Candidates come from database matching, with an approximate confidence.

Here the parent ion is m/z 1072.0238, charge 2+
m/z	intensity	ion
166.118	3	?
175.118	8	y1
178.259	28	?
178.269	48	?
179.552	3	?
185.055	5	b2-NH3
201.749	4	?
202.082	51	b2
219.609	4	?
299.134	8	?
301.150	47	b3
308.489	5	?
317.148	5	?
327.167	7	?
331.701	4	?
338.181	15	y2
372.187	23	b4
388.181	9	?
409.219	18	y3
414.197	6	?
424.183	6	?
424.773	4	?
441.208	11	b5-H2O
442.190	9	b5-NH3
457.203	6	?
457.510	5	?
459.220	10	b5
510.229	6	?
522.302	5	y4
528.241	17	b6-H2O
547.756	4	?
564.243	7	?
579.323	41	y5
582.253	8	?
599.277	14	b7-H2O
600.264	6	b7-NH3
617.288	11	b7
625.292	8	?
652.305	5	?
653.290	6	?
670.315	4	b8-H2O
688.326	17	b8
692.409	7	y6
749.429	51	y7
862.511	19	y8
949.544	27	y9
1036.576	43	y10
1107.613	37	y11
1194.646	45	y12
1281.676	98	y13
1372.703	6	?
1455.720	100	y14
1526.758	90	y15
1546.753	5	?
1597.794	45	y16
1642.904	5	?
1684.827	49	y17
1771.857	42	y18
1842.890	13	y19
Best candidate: SNVASSAAC(+71.04)SSASSLGLGLAYR
ID confidence: strong
Chemical formula: C88H147N27O33S | Theoretical neutral mass: 2142.0375 Da | Mass error: -2.1 ppm | Cleavages seen: 20 of 21 | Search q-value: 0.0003 | Protein match: Vimentin (INA, A0A096P6G7) | Protein positions: 46-67 | Observed mass: 2142.033 Da | Order not fixed by the main ion series: S1-N2

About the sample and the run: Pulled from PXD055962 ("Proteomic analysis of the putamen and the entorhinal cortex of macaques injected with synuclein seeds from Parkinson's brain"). Sample details: organism: Papio (baboon). Digested with trypsin. MS2 spectra: HCD, acquired on Orbitrap Fusion Lumos.